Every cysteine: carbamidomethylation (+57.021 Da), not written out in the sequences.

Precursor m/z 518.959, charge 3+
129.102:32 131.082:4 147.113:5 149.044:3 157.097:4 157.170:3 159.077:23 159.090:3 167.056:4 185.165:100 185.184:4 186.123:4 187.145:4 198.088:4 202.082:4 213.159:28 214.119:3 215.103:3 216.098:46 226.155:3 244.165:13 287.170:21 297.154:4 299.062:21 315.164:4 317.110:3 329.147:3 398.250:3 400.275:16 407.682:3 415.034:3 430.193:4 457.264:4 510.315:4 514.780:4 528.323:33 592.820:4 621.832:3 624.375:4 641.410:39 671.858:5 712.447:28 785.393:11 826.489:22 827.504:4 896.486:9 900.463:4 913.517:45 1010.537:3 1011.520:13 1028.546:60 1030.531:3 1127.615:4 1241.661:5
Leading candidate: VLTGGVDSNALQRPK
How sure: 99%
Lower-ranked matches: none
Modified residues: none
Intensity explained: 82%
Residues the ladder does not order: V1-L2, Q12-R13
Matched peaks: y1-H2O at 129.102 | TG-CO internal at 131.082 | y1 at 147.113 | GV internal at 157.097 | TG internal at 159.077 | a2 at 185.165 | TGG-H2O internal at 198.088 | SN internal at 202.082 | b2 at 213.159 | GGV internal at 214.119 | VD internal at 215.103 | TGG internal at 216.098 | y2-H2O at 226.155 | y2 at 244.165 | TGGV internal at 315.164 | DSN internal at 317.110 | GGVD internal at 329.147 | LQR internal at 398.250 | y8++ at 457.264 | y4-H2O at 510.315 | y9++ at 514.780 | y4 at 528.323 | y11++ at 592.820 | y5 at 641.410 | y13++ at 671.858 | y6 at 712.447 | y7 at 826.489 | y8-NH3 at 896.486 | y8 at 913.517 | y9-H2O at 1010.537 | y9-NH3 at 1011.520 | y9 at 1028.546 | y10 at 1127.615 | y12 at 1241.661

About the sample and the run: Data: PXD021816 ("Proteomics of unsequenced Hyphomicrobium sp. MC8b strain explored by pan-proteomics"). The sample analysed here came from Hyphomicrobium sp. MC8b. Experimental condition: strain: MC8b; material: cells; medium: mineral minimal medium; time: exponential phase; genome: PRJEB40967. The protease here was trypsin. Which instrument? Q Exactive HF.